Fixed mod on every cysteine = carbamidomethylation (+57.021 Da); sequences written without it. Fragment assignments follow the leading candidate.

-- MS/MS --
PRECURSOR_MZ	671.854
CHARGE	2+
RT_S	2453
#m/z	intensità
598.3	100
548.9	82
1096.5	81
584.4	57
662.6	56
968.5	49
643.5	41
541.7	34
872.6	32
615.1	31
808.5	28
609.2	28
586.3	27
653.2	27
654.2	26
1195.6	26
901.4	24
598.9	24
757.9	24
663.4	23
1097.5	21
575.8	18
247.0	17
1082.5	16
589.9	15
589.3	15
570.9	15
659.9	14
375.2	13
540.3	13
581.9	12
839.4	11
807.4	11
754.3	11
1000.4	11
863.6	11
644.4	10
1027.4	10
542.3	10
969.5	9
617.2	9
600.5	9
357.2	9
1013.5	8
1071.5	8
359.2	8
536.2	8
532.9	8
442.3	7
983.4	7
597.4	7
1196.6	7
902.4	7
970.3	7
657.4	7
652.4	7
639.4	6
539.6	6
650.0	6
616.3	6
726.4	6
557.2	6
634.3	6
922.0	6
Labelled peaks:
ion	m/z
y2+ +VE	247.0
y3+ +Q	375.2
y5+ +LE	617.2
y6+ +H	754.3
y7+ +F	901.4
y8+ +V	1000.4
y9+ +A	1071.5
y9++	536.2
y11++ +SA	615.1
b5+	442.3
b6+ +F	589.3
b7+ +H	726.4
b8+ +L	839.4
b9+ +E	968.5
b10+ +Q	1096.5
b10++	548.9
b11+ +V	1195.6
b11++	598.3
y3-H2O+	357.2
y8-NH3+	983.4
p-H2O++	662.6
y7+ iso1	902.4
b9+ iso1	969.5
b10+ iso1	1097.5
b11+ iso1	1196.6
Interpretation: ISAAVFHLEQVE, probability 99%
Mods: none
Matched intensity: 50%
Cleavages seen: 10 of 11
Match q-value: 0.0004
Measured neutral mass: 1341.693 Da
Peptide ends: one end was not made by the enzyme

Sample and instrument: Sample conditions: run type: standard; material: synthetic tryptic peptide pool. Instrument = Orbitrap Fusion ETD; fragmentation = CID. Fragment m/z values are accurate only to about 0.5. Origin: chemical peptide synthesis.